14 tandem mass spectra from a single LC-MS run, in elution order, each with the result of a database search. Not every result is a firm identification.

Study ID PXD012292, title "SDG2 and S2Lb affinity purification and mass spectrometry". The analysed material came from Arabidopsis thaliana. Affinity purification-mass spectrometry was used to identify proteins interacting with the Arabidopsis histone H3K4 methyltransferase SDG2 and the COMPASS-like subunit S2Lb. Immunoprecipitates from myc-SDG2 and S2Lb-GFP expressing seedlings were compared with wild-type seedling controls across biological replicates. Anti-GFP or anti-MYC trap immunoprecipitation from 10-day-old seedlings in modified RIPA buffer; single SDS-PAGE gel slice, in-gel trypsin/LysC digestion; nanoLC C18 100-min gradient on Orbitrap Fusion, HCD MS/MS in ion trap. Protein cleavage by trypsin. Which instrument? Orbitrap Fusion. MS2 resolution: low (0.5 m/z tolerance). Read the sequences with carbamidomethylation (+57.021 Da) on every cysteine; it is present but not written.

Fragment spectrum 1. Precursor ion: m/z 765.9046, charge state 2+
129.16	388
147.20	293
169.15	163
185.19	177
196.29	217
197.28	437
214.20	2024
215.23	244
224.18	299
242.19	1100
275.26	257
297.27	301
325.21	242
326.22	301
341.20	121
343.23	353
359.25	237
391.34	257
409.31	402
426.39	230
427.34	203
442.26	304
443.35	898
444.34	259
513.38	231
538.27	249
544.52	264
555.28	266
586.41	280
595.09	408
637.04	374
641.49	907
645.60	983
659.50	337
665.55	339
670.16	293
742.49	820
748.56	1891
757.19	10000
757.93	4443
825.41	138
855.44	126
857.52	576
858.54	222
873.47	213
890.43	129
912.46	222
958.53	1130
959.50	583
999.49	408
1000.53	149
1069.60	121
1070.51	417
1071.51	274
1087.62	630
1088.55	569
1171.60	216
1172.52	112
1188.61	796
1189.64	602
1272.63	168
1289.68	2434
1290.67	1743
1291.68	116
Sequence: QITTETDTPTPAKK
Confidence in the match: high
Labelled peaks:
129.16 y1-H2O
147.20 y1
214.20 a2
224.18 b2-H2O
242.19 b2
275.26 y2
325.21 b3-H2O
326.22 b3-NH3
343.23 b3
443.35 y4
555.28 b5-H2O
595.09 y11^2
641.49 y6
645.60 y12^2
742.49 y7
757.19 precursor-H2O^2
857.52 y8
858.54 y8 isotope
873.47 b8-NH3
890.43 b8
958.53 y9
1069.60 y10-H2O
1087.62 y10
1088.55 b10
1171.60 y11-NH3
1172.52 y11-NH3 isotope
1188.61 y11
1189.64 y11 isotope
1272.63 y12-NH3
1289.68 y12
1290.67 y12 isotope

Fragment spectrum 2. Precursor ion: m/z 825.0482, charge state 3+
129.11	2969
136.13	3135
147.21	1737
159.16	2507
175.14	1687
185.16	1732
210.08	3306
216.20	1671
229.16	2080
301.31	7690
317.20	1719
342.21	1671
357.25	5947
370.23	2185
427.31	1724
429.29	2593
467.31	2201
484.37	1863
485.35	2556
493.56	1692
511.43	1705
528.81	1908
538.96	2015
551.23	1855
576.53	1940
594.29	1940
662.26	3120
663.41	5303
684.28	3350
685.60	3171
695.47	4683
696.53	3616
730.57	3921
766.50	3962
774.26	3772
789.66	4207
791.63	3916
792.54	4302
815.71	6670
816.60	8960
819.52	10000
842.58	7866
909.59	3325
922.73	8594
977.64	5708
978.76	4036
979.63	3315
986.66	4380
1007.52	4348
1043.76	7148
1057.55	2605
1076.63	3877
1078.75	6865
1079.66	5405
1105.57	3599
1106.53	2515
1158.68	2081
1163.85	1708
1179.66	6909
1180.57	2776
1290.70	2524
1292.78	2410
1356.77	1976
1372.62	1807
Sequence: unidentified

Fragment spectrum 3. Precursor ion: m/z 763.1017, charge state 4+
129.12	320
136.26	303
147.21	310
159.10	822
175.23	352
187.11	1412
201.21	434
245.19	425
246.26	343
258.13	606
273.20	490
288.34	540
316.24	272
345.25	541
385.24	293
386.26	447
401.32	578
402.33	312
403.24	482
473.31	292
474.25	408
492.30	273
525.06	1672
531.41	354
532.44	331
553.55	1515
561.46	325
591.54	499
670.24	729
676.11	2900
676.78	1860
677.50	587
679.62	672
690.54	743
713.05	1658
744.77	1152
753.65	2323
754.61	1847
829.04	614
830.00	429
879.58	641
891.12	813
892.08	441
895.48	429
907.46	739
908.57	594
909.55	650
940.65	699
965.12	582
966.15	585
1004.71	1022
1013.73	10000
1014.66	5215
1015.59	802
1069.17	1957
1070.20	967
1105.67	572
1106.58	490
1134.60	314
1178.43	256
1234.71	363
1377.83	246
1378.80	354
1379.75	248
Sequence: GEASFSDSIQPGNTCETEHQGHFSVVVK selected as M+2
Confidence in the match: fairly high
Labelled peaks:
129.12 y1-H2O
147.21 y1
159.10 a2
187.11 b2
258.13 b3
474.25 b5-H2O
492.30 b5
531.41 y5
676.11 y18^3 or b7-H2O
713.05 y19-H2O^3 or y19-NH3^3
829.04 y14^2
879.58 y15^2
891.12 b17^2
965.12 y17^2
1004.71 y18-H2O^2
1013.73 y18^2

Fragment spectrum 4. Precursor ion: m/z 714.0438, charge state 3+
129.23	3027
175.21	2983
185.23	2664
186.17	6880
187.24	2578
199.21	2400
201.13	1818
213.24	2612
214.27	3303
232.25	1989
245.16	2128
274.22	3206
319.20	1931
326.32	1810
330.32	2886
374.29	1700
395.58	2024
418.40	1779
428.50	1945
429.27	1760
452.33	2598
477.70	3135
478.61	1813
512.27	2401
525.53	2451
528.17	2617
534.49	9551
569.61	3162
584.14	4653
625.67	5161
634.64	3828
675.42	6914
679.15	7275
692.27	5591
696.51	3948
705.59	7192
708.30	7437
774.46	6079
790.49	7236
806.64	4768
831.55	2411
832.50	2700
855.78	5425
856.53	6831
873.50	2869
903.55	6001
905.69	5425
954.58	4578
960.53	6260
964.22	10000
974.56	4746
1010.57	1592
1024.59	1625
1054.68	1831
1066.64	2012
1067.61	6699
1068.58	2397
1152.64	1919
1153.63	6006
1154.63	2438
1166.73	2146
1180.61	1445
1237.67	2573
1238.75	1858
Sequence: LMLAH(ox)AASAQGISVVEQVSGR
Confidence in the match: low
Labelled peaks:
175.21 y1
214.27 y2-H2O
232.25 y2
245.16 b2
319.20 y3
330.32 a3
418.40 y4
525.53 b11-H2O^2
534.49 b11^2
634.64 b13^2
675.42 y6
708.30 precursor-H2O^3
774.46 y7
856.53 y17^2
873.50 y8
960.53 y9
1010.57 b10
1067.61 b11
1068.58 b11 isotope
1180.61 b12

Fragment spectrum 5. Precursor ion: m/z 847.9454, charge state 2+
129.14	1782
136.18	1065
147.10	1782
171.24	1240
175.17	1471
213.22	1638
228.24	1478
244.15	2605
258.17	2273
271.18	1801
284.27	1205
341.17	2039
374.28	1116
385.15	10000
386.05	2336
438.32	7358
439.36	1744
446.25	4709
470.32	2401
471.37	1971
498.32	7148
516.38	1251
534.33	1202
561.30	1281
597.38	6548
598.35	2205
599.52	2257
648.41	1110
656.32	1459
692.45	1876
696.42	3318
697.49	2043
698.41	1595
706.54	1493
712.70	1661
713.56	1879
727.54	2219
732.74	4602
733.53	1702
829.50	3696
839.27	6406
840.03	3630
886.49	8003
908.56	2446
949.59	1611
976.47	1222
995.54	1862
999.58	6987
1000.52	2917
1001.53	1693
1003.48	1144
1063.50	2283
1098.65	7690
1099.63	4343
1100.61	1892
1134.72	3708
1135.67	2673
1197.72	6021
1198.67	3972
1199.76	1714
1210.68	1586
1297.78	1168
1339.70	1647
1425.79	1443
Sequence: (ac)-VENIVVIGHSACGGIK
Confidence in the match: fairly high
Labelled peaks:
129.14 y1-H2O
147.10 y1
271.18 b2
374.28 y4
385.15 b3
386.05 b3 isotope
470.32 a4
498.32 b4
516.38 y5-H2O
534.33 y5
597.38 b5
598.35 b5 isotope
599.52 y12^2
692.45 y7
696.42 b6
829.50 y8
839.27 precursor-H2O^2
886.49 y9
999.58 y10
1000.52 y10 isotope
1003.48 b9
1098.65 y11
1099.63 y11 isotope
1197.72 y12
1198.67 y12 isotope

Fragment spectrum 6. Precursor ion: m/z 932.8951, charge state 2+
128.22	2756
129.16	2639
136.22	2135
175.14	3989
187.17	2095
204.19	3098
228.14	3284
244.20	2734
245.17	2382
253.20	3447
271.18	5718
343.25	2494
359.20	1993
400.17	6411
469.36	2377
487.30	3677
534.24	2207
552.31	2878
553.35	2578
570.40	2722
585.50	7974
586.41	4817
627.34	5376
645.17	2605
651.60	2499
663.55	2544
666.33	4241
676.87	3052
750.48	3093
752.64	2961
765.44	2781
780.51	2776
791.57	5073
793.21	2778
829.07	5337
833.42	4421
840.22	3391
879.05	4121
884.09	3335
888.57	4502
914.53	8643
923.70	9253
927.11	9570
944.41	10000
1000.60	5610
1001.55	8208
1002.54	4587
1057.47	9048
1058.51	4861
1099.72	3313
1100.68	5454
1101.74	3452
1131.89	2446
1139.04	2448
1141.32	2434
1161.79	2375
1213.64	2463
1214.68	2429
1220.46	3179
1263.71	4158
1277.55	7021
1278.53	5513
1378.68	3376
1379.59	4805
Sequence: (ac)-LDESTGYIDYDQM(ox)EK
Confidence in the match: fairly high
Labelled peaks:
128.22 a1
136.22 imm. Y
253.20 b2-H2O
271.18 b2
400.17 b3
469.36 b4-H2O
487.30 b4
534.24 y4-NH3
570.40 b5-H2O
627.34 b6-H2O
645.17 b6
666.33 y5
923.70 precursor-H2O^2
944.41 y7
1057.47 y8
1058.51 y8 isotope
1220.46 y9
1277.55 y10
1278.53 y10 isotope
1378.68 y11

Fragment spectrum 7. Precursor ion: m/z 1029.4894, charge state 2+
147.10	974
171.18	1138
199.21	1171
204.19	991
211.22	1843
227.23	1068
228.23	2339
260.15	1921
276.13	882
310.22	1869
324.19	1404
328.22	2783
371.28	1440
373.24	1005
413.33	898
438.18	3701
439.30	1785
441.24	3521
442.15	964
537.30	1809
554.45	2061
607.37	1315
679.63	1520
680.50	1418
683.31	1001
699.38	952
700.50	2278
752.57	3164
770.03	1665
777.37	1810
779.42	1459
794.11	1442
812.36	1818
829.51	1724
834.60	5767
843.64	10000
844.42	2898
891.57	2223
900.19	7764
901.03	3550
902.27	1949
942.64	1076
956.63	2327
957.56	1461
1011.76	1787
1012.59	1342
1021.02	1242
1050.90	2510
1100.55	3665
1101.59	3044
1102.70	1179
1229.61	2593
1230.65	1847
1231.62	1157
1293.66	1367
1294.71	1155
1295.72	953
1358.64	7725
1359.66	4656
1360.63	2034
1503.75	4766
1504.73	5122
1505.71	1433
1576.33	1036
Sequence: VDRPADEM(ox)AVEEPTEIIGA
Confidence in the match: low
Labelled peaks:
147.10 y2
260.15 y3
371.28 b3
373.24 y4
700.50 y7
829.51 y8
843.64 b15^2
900.19 b16^2
956.63 b17^2
1100.55 b10
1101.59 b10 isotope
1229.61 b11
1230.65 b11 isotope
1358.64 b12
1359.66 b12 isotope

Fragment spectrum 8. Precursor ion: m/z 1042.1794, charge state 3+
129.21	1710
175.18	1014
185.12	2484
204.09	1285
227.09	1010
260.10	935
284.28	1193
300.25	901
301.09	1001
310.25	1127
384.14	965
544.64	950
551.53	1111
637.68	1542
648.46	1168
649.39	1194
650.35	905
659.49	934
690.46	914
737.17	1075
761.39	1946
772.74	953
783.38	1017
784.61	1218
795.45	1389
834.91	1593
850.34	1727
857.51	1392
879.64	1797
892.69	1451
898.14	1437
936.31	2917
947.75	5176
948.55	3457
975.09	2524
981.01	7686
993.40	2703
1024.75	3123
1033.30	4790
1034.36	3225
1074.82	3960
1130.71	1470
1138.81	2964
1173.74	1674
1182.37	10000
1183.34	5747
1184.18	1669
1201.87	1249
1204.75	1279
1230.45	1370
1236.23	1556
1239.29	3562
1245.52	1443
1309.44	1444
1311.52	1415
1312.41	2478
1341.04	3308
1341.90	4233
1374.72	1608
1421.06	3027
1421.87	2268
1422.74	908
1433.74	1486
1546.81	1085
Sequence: IAVCGM(ox)ISQYNLENQEGVHN(deam)LSNIIYK
Confidence in the match: low
Lower-ranked matches: IAVCGM(ox)ISQYN(deam)LENQEGVHNLSNIIYK (very low); IAVCGM(ox)ISQYNLEN(deam)QEGVHNLSNIIYK (very low)
Labelled peaks under the best match:
185.12 b2
284.28 b3
310.25 y2
648.46 b6
737.17 y6
761.39 b7
850.34 y7
936.31 y16^2
947.75 y24^3
981.01 y25^3
993.40 y17^2
1074.82 y18^2
1173.74 y20-H2O^2
1182.37 y20^2
1201.87 y10
1239.29 y21^2
1341.04 y23^2
1421.06 y24^2

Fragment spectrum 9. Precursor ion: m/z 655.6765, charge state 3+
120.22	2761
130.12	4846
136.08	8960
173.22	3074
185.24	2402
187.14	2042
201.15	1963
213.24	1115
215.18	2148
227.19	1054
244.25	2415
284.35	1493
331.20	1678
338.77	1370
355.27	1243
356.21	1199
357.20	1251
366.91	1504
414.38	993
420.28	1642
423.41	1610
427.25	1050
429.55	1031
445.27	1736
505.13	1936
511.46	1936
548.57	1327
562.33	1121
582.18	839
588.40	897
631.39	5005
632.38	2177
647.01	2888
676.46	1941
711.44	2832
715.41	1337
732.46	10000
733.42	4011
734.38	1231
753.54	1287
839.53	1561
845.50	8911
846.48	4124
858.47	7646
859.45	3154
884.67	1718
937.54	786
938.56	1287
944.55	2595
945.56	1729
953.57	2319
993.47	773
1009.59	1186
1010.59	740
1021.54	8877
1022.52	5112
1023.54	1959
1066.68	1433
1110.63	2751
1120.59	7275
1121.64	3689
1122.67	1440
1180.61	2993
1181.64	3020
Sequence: (+26)-KAQVEEFYVITWNSPK
Confidence in the match: very low
Labelled peaks:
120.22 imm. F
130.12 y1-NH3
136.08 imm. Y
227.19 y2-NH3 or b4^2
244.25 y2
331.20 y3
366.91 y6^2
423.41 y7^2
427.25 y4-H2O
445.27 y4
511.46 b8^2
631.39 y5
632.38 y5 isotope
711.44 b6
715.41 y6-NH3
732.46 y6
733.42 y6 isotope
845.50 y7
846.48 y7 isotope
858.47 b7
859.45 b7 isotope
944.55 y8
945.56 y8 isotope
993.47 a8
1021.54 b8
1022.52 b8 isotope
1120.59 b9
1121.64 b9 isotope

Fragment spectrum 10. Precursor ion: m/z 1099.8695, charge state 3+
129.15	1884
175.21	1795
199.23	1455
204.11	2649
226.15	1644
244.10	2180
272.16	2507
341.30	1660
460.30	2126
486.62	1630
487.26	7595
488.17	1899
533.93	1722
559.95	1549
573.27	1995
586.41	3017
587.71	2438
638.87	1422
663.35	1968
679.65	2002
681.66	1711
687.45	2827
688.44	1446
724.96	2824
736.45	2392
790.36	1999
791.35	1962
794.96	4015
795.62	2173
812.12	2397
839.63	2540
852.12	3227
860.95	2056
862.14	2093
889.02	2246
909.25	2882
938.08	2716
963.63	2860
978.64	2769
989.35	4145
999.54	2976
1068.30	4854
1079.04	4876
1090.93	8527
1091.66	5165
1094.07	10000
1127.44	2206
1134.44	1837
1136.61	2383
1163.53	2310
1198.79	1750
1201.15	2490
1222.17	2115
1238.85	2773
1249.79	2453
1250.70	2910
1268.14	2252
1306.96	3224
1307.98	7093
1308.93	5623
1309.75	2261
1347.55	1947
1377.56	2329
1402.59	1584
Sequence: AINTGW(ox)LHPSINQFNPEQAVDFDTVPNEK
Confidence in the match: very low
Lower-ranked matches: AINTGWLH(ox)PSINQFNPEQAVDFDTVPNEK (very low)
Labelled peaks under the best match:
129.15 y1-H2O
487.26 y4
488.17 y4 isotope
586.41 y5
687.45 y6
688.44 y6 isotope
724.96 b13^2
794.96 y14^2
852.12 y15^2
989.35 y17^2
1068.30 b19^2
1094.07 precursor-H2O^3
1163.53 y10

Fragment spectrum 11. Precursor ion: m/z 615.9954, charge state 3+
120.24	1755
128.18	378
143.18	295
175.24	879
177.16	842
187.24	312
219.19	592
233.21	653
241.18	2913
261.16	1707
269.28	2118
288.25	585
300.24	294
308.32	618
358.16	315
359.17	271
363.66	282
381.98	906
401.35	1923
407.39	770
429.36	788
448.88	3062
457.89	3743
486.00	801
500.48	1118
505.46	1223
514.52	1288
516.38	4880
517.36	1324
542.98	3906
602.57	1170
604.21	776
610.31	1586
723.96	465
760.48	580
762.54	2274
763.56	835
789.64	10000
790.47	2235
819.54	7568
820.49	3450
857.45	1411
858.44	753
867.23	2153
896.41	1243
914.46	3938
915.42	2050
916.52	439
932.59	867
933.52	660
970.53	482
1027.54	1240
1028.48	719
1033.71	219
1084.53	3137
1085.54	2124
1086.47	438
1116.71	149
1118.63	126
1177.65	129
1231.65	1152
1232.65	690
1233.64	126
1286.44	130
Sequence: (+26)-LEGDRESTLGFVDLLR
Confidence in the match: medium
Labelled peaks:
120.24 imm. F
175.24 y1
241.18 a2
269.28 b2
288.25 y2
363.66 b6^2
381.98 y6^2
401.35 y3
407.39 b7^2
448.88 b8-H2O^2
457.89 b8^2
505.46 b9-H2O^2
514.52 b9^2
516.38 y4
542.98 b10^2
610.31 precursor-H2O^3
762.54 y6
763.56 y6 isotope
789.64 y14^2
819.54 y7
820.49 y7 isotope
896.41 b8-H2O
914.46 b8
915.42 b8 isotope
932.59 y8
933.52 y8 isotope
1027.54 b9
1028.48 b9 isotope
1033.71 y9
1084.53 b10
1085.54 b10 isotope
1231.65 b11
1232.65 b11 isotope

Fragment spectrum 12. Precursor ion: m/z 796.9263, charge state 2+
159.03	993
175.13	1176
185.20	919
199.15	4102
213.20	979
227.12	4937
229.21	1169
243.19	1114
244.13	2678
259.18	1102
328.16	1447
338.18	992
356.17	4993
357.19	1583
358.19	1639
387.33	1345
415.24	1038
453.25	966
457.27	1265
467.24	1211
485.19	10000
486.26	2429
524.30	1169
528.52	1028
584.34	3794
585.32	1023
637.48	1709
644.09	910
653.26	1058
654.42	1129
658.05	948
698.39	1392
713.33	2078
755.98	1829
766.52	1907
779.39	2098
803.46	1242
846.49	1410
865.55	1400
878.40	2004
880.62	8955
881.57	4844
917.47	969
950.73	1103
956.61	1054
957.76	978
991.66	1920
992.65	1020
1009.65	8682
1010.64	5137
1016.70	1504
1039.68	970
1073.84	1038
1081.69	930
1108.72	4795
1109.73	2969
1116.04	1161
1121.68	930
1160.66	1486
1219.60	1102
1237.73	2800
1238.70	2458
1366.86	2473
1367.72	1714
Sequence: (+26)-EAEEVEPILEALPK
Confidence in the match: fairly high
Labelled peaks:
199.15 a2
227.12 b2
244.13 y2
328.16 a3
338.18 b3-H2O
356.17 b3
457.27 a4
467.24 b4-H2O
485.19 b4
486.26 b4 isotope
584.34 b5
585.32 b5 isotope
713.33 b6
766.52 y7-NH3
880.62 y8
881.57 y8 isotope
1009.65 y9
1010.64 y9 isotope
1108.72 y10
1109.73 y10 isotope
1237.73 y11
1238.70 y11 isotope
1366.86 y12
1367.72 y12 isotope

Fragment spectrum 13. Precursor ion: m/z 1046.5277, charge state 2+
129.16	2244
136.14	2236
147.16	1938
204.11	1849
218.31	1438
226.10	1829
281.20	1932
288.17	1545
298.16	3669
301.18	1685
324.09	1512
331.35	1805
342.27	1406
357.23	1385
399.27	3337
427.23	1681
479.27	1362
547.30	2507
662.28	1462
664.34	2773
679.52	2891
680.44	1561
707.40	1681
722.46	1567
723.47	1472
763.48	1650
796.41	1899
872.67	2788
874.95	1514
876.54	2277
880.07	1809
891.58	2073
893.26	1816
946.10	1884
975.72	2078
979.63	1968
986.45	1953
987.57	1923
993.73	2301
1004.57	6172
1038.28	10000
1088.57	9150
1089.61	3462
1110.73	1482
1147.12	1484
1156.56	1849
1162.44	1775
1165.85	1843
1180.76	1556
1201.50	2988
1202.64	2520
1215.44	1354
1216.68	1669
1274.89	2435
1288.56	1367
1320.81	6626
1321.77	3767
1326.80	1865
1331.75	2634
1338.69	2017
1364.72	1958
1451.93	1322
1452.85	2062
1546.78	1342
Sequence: KFETLSYLPDLTDSELAK and a sodium ion in place of a proton (+21.982 Da), position not fixed by the fragments
Confidence in the match: fairly high
Labelled peaks:
129.16 y1-H2O
136.14 imm. Y
147.16 y1
218.31 y2
331.35 y3
399.27 a3
427.23 b3
547.30 y5
662.28 y6
763.48 y7
876.54 y8
891.58 b7
986.45 b8-H2O
1004.57 b8
1088.57 y10
1089.61 y10 isotope
1216.68 b10
1364.72 y12

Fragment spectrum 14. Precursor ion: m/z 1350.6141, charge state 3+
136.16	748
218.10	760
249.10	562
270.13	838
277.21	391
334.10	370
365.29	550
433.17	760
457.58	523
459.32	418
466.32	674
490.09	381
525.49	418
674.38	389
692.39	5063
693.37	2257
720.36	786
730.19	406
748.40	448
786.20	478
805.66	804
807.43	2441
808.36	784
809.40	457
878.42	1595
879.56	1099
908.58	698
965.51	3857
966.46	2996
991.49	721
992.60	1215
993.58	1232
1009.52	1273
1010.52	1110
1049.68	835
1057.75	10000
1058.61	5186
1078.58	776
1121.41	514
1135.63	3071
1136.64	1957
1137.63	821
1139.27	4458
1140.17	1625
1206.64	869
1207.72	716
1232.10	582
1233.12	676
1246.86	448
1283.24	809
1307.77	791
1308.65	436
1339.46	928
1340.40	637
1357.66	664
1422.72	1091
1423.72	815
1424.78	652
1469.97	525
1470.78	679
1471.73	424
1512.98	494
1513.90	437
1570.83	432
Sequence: no peptide assigned